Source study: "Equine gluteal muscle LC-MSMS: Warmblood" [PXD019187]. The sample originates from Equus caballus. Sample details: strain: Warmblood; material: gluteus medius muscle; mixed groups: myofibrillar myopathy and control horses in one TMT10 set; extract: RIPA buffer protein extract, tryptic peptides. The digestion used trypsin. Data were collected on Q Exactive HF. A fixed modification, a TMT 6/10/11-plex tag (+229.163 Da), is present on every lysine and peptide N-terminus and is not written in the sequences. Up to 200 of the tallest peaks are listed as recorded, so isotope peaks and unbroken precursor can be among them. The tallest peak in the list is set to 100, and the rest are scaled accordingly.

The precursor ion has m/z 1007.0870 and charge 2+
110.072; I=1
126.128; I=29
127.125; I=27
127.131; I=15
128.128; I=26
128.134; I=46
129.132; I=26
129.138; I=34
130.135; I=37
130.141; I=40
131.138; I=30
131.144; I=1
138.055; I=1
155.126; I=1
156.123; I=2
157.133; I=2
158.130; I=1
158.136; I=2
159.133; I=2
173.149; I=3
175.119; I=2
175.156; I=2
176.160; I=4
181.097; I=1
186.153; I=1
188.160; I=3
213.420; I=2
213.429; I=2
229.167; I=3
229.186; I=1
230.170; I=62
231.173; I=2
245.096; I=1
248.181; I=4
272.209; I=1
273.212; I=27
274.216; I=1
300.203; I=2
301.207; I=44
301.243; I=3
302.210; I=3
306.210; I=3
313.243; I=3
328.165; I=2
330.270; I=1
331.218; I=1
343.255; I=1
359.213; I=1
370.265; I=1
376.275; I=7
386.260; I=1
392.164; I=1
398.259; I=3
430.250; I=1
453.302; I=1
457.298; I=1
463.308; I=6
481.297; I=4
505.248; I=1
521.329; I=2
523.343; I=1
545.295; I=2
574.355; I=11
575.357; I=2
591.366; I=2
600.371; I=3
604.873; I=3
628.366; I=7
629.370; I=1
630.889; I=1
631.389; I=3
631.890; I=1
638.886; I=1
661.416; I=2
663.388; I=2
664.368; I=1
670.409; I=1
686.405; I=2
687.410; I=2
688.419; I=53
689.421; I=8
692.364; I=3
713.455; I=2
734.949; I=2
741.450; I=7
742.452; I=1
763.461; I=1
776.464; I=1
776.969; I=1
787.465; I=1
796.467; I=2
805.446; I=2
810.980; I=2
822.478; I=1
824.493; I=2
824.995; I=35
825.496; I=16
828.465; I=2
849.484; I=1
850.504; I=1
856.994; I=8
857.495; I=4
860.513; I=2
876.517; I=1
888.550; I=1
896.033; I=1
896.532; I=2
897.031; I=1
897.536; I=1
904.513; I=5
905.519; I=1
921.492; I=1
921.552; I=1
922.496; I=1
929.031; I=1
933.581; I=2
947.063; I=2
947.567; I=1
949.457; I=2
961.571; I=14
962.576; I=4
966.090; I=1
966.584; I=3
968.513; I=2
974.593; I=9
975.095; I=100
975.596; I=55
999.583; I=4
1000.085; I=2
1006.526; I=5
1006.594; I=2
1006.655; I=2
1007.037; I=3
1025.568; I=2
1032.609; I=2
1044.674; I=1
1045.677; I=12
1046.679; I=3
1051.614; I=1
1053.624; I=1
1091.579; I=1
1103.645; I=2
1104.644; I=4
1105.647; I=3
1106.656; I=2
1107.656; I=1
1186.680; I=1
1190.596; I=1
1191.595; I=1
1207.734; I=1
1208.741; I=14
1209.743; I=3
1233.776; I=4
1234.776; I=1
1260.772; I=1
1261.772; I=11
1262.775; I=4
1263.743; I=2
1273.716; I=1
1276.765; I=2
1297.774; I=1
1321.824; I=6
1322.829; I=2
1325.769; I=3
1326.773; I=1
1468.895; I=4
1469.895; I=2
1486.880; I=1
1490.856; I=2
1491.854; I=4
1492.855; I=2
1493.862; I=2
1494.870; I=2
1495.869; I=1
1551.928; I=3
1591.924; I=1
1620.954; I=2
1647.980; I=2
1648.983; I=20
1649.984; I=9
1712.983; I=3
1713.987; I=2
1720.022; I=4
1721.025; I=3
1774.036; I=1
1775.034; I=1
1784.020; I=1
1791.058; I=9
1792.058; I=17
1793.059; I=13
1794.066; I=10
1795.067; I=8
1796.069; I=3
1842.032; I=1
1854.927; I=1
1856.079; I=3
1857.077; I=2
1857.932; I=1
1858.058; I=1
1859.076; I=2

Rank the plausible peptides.
APM[Oxidation]FIYKPQSK
ID confidence: almost certain, 99%

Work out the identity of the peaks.
975.10 (p-CH4SO++), 230.17 (tag ion), 975.60 (p-CH4SO++ M+1), 688.42 (y4), 128.13 (tag reporter), 301.21 (b1), 130.14 (tag reporter), 130.14 (tag reporter), 825.00 (y10-CH4SO++), 129.14 (tag reporter), 131.14 (tag reporter), 126.13 (tag reporter), 127.13 (tag reporter), 273.21 (a1), 128.13 (tag reporter), 129.13 (tag reporter), 1648.98 (y10-CH4SO), 825.50 (y10-CH4SO++ M+1), 127.13 (tag reporter), 1208.74 (y6), 1045.68 (y5), 1261.77 (b7-CH4SO), 1649.98 (y10-CH4SO M+1), 689.42 (y4 M+1), 856.99 (y10++), 741.45 (b5-CH4SO), 376.28 (y1), 628.37 (b4-CH4SO), 463.31 (y2), 1321.82 (y7), 904.51 (b6-CH4SO), 1262.78 (b7-CH4SO M+1), 1468.90 (y8), 857.50 (y10++ M+1), 481.30 (b3-CH4SO), 692.36 (b4), 1209.74 (y6 M+1), 604.87 (y6++), 1046.68 (y5 M+1), 1551.93 (y9-CH4SO), 1712.98 (y10), 1325.77 (b7), 398.26 (b2), 302.21 (b1 M+1), 805.45 (b5), 734.95 (y8++), 231.17 (tag ion M+1), 1025.57 (internal PM[Oxidation]FIYK), 663.39 (b7++), 1713.99 (y10 M+1), 545.30 (b3), 591.37 (y3), 968.51 (b6), 1322.83 (y7 M+1), 661.42 (y7++), 1469.90 (y8 M+1), 523.34 (y5++), 664.37 (a4), 370.27 (a2), 274.22 (a1 M+1), 1486.88 (b9-CH4SO), 1326.77 (b7 M+1), 392.16 (internal PM[Oxidation]F), 1297.77 (a7), 905.52 (b6-CH4SO M+1), 742.45 (b5-CH4SO M+1), 629.37 (b4-CH4SO M+1), 505.25 (internal PM[Oxidation]FI), 670.41 (y4-H2O), 131.14 (tag reporter)

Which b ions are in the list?
b1, b2, b3, b4, b5, b6 and b7.

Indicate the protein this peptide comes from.
Myotilin (MYOT, A0A9L0SLA5), residues 658 to 668.

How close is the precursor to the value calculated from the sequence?
The calculated m/z comes out at 1007.0941, for an error of -7.1 ppm.